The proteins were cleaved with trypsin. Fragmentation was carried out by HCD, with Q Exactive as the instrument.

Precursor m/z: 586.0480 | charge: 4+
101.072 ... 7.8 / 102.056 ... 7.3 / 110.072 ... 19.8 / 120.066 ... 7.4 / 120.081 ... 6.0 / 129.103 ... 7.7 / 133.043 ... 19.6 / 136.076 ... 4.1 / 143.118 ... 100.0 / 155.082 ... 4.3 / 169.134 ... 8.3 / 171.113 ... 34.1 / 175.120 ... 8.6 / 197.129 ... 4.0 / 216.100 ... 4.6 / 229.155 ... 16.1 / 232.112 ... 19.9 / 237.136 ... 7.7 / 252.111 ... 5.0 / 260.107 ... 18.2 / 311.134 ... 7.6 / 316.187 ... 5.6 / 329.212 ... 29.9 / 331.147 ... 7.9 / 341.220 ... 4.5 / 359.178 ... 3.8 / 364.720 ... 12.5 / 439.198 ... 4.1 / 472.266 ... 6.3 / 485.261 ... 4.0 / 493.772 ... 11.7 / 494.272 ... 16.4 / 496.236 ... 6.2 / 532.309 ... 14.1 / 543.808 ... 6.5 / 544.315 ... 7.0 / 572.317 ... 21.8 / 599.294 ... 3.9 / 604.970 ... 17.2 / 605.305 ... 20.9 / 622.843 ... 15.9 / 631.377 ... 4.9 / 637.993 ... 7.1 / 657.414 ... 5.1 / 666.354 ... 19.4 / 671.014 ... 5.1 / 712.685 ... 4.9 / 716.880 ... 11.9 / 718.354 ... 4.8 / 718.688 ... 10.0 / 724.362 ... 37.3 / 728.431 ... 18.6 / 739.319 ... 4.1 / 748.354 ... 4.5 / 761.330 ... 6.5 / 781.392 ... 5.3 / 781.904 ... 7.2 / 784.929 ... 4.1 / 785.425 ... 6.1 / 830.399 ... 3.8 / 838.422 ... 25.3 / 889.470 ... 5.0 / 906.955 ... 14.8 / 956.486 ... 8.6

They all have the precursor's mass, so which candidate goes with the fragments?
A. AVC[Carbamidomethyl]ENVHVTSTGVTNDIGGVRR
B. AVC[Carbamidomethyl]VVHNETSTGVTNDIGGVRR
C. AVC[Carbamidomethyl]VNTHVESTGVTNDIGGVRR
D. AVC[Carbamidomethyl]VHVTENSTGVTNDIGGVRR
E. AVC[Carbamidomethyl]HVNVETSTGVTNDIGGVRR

Candidate B, AVC[Carbamidomethyl]VVHNETSTGVTNDIGGVRR. Counting the matched b and y ions gives 13 for A, 19 for B, 14 for C, 15 for D and 14 for E.

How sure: 0.99
Annotated peaks: 102.056 immonium E; 110.072 immonium H; 133.043 immonium C(cam); 143.118 a(2); 171.113 b(2); 175.120 y(1); 216.100 TN internal; 232.112 VC[Carbamidomethyl]-CO internal; 237.136 VH internal; 252.111 HN internal; 260.107 VC[Carbamidomethyl] internal; 329.212 y(6)^2; 331.147 b(3); 359.178 VC[Carbamidomethyl]V internal; 485.261 y(9)-H2O^2; 494.272 y(9)^2; 496.236 C[Carbamidomethyl]VVH internal; 543.808 y(10)^2; 544.315 y(10)^2 M+1; 572.317 y(11)^2; 604.970 y(17)^3; 605.305 y(17)^3 M+1; 622.843 y(12)^2; 637.993 y(18)^3; 657.414 y(6); 666.354 y(13)^2; 671.014 y(19)^3; 716.880 y(14)^2; 724.362 y(20)^3; 781.392 y(15)^2; 838.422 y(16)^2; 906.955 y(17)^2; 956.486 y(18)^2